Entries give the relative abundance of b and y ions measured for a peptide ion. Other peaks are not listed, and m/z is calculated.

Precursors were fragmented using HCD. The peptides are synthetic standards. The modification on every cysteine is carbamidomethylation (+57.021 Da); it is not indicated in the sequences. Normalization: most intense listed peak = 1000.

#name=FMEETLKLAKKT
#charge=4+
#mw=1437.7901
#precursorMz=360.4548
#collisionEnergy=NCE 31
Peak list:
    120.066 : 550 y1
    248.160 : 1000 y2
    279.116 : 190 b2
    344.739 : 270 y6++
    376.255 : 350 y3
    401.281 : 220 y7++
    408.159 : 130 b3
    447.293 : 480 y4
    451.805 : 240 y8++
    516.327 : 160 y9++
    560.377 : 620 y5
    580.848 : 290 y10++
    688.472 : 480 y6
    801.556 : 140 y7

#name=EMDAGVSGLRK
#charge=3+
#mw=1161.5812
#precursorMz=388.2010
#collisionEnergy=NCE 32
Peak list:
    147.113 : 62 y1
    237.163 : 31 y4++
    280.679 : 175 y5++
    303.214 : 31 y2
    330.214 : 72 y6++
    358.724 : 206 y7++
    394.243 : 124 y8++
    416.298 : 41 y3
    451.756 : 124 y9++
    473.319 : 227 y4
    560.352 : 1000 y5
    659.420 : 82 y6
    716.441 : 247 y7
    787.478 : 21 y8
    902.505 : 10 y9

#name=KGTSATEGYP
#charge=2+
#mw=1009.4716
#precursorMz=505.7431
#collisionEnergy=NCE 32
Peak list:
    116.071 : 1000 y1
    279.134 : 30 y2
    338.169 : 10 b7++
    366.680 : 20 b8++
    445.241 : 30 b5
    546.288 : 30 b6
    675.331 : 40 b7
    732.352 : 320 b8
    895.416 : 320 b9

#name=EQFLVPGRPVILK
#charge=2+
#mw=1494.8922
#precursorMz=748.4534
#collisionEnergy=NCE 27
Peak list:
    147.113 : 60 y1
    258.108 : 170 b2
    260.197 : 60 y2
    373.281 : 10 y3
    405.177 : 200 b3
    440.292 : 30 y8++
    489.827 : 10 y9++
    518.261 : 180 b4
    569.402 : 20 y5
    617.329 : 120 b5
    619.903 : 90 y11++
    683.932 : 30 y12++
    782.525 : 20 y7
    879.577 : 1000 y8
    927.505 : 20 b8
    978.646 : 200 y9
    1091.730 : 110 y10
    1123.626 : 10 b10
    1236.710 : 50 b11
    1238.798 : 120 y11
    1349.794 : 40 b12

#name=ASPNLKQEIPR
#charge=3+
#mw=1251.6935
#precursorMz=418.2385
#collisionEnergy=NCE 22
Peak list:
    159.076 : 144 b2
    272.172 : 44 y2
    385.256 : 22 y3
    385.730 : 11 y6++
    442.272 : 22 y7++
    499.293 : 67 y8++
    514.298 : 22 y4
    539.798 : 22 b10++
    547.819 : 1000 y9++
    591.336 : 67 y10++
    642.357 : 22 y5

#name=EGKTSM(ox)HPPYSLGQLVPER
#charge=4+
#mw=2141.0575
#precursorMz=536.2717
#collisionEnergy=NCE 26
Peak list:
    175.119 : 70 y1
    201.111 : 90 y3++
    250.645 : 30 y4++
    304.162 : 20 y2
    401.214 : 1000 y3
    500.283 : 240 y4
    613.367 : 200 y5
    616.274 : 100 b11++
    672.816 : 120 b12++
    701.327 : 120 b13++
    765.356 : 490 b14++
    787.340 : 20 b7
    821.898 : 180 b15++

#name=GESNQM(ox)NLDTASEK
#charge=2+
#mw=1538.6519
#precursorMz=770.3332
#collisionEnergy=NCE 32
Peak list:
    147.113 : 370 y1
    187.071 : 460 b2
    276.155 : 190 y2
    363.187 : 640 y3
    434.225 : 360 y4
    535.272 : 630 y5
    576.764 : 210 y10++
    633.785 : 160 y11++
    650.299 : 1000 y6
    763.383 : 520 y7
    877.426 : 750 y8
    1024.462 : 610 y9

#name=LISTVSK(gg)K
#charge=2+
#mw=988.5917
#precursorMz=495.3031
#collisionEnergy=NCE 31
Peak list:
    227.175 : 180 b2
    314.207 : 20 b3
    389.251 : 70 y2
    476.283 : 190 y3
    575.351 : 120 y4
    676.399 : 120 y5
    763.431 : 1000 y6
    876.515 : 70 y7

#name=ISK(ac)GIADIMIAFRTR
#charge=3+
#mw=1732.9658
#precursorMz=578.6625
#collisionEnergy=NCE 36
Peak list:
    175.119 : 100 y1
    201.123 : 70 b2
    276.167 : 20 y2
    447.753 : 20 y7++
    504.295 : 440 y8++
    561.808 : 30 y9++
    597.327 : 310 y10++
    650.373 : 20 y5
    653.869 : 180 y11++
    682.379 : 1000 y12++
    727.398 : 20 b7
    763.457 : 30 y6
    767.432 : 280 y13++
    810.948 : 520 y14++
    894.498 : 60 y7
    1007.582 : 30 y8

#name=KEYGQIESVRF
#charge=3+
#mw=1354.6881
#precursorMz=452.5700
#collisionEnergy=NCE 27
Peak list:
    166.086 : 60 y1
    254.648 : 30 y4++
    258.145 : 40 b2
    303.648 : 60 b5++
    322.187 : 120 y2
    375.711 : 30 y6++
    421.208 : 60 b3
    421.256 : 80 y3
    478.230 : 110 b4
    508.288 : 1000 y4
    595.812 : 50 b10++
    606.288 : 770 b5
    637.330 : 970 y5
    719.372 : 250 b6
    750.414 : 170 y6
    848.415 : 20 b7